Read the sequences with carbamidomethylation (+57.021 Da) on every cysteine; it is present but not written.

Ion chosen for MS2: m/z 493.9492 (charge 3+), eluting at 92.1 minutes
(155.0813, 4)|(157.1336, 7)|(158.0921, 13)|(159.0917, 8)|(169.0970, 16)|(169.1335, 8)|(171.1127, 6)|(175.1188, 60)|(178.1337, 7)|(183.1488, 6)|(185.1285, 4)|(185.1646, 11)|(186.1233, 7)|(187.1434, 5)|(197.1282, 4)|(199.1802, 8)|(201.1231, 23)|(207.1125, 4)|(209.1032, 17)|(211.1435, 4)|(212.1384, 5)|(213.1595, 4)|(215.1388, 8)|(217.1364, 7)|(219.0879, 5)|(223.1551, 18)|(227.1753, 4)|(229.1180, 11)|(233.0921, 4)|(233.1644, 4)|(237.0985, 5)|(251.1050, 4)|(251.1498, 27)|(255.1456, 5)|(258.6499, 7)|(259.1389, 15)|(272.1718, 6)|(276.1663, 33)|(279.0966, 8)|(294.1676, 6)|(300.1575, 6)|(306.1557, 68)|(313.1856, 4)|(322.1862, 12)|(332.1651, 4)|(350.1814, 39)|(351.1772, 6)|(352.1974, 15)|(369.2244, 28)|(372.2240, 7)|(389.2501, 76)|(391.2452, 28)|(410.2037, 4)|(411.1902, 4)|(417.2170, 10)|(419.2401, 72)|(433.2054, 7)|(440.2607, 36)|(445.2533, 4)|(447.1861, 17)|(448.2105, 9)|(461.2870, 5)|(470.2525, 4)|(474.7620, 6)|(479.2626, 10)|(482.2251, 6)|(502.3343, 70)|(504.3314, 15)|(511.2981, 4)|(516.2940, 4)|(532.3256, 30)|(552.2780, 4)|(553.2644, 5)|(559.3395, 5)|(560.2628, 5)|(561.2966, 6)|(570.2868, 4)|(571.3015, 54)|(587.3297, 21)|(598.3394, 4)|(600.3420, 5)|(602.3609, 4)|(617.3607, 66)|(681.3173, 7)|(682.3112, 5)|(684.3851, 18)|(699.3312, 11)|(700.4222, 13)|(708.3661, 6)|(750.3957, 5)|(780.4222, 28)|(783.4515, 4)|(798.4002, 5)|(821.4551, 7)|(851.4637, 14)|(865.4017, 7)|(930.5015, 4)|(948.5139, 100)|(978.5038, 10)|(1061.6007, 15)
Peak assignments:
* 175.1188 = y1
* 276.1663 = y2
* 389.2501 = y3
* 502.3343 = y4
* 617.3607 = y5
* 780.4222 = y6
* 851.4637 = y7
* 948.5139 = y8
* 474.7620 = y8^2
* 1061.6007 = y9
* 211.1435 = b2
* 419.2401 = b4
* 532.3256 = b5
* 978.5038 = b9
* 158.0921 = y1-NH3
* 259.1389 = y2-NH3
* 372.2240 = y3-NH3
* 186.1233 = y3-H2O^2
* 930.5015 = y8-H2O
* 183.1488 = a2
* 391.2452 = a4
* 504.3314 = a5
* 169.0970 = internal PA
* 187.1434 = internal LT-CO
* 197.1282 = internal LT-H2O
* 199.1802 = internal IL-CO
* 201.1231 = internal DI-CO
* 209.1032 = internal AH
* 215.1388 = internal LT
* 223.1551 = internal HL-CO
* 227.1753 = internal IL
* 229.1180 = internal DI
* 251.1498 = internal HL
* 279.0966 = internal YD
* 306.1557 = internal PAH
* 322.1862 = internal AHL
* 447.1861 = internal PAYD
* 516.2940 = internal PAHLP
* 587.3297 = internal PAHLPA
Interpretation: IPAHLPAYDILTR
Assignment confidence: 0.99
Chemical formula: C69H110N18O18; Calculated mass: 1478.8245 Da; Precursor mass error: +0.8 ppm; Species: Ruegeria pomeroyi; Measured neutral mass: 1478.826 Da; Residues whose order the peaks leave open: I1-P2, A3-H4
Probable co-eluting peptide: QALDAAEVIMAPPR/3 at m/z 494.60, with y2 272.1718, b3 313.1856, y3 369.2244, y4 440.2607, b6 570.2868, y5 571.3015, y6 684.3851, b7 699.3312, y7 783.4515, b8 798.4002

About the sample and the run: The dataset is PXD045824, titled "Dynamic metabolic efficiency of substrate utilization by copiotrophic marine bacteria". Species in the dataset: Alteromonas macleodii and Ruegeria pomeroyi DSS-3. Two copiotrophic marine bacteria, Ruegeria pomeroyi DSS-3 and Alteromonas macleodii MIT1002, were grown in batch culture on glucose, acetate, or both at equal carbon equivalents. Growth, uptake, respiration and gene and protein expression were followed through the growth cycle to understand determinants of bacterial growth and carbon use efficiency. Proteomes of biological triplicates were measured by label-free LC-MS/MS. Experimental condition: strain: DSS-3; material: cells; medium: glucose + acetate. The proteins had been digested by trypsin. MS instrument: Orbitrap Fusion.